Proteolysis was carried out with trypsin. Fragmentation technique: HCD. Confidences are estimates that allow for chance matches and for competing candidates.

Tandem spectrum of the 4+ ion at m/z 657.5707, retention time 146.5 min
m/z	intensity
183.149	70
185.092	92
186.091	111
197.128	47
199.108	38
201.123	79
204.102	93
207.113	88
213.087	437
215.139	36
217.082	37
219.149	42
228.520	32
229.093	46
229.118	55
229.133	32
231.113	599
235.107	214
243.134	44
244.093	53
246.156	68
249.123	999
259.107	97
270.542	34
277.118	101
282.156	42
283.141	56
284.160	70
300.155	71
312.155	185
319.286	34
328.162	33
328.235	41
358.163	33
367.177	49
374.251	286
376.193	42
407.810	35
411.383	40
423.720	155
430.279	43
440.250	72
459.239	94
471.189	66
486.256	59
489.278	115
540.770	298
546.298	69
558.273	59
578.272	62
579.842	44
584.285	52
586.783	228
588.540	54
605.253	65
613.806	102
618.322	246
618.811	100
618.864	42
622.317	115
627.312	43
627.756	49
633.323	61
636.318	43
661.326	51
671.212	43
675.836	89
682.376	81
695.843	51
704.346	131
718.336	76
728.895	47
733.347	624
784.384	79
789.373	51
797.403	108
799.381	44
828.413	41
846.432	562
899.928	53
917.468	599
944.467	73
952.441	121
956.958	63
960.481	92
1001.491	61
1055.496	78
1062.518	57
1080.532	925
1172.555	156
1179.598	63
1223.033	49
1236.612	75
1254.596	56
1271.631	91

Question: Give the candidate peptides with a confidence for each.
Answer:
#1 EFPDVKLEDFGNGVYALDEDARK (99%)

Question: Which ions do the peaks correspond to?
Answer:
185.092: PD-CO internal
201.123: LD-CO internal
207.113: YA-CO internal
213.087: PD internal
215.139: LE-CO internal
229.093: GNG internal
229.118: LD internal
235.107: YA internal
243.134: LE internal
249.123: a2
259.107: b2-H2O
277.118: b2
300.155: ALD internal
312.155: PDV internal
328.162: GNGV internal
358.163: LED internal
367.177: y6^2
374.251: y3
423.720: y7^2
440.250: PDVK internal
459.239: y8^2
471.189: b4-H2O
486.256: KLED internal
489.278: y4
540.770: y9^2
588.540: y21^4
618.322: y5
618.811: y11^2
675.836: y12^2
682.376: PDVKLE internal
704.346: y13^2
733.347: y6
784.384: y21^3
846.432: y7
917.468: y8
1055.496: b9-H2O
1062.518: y9-H2O
1080.532: y9
1179.598: y10
1236.612: y11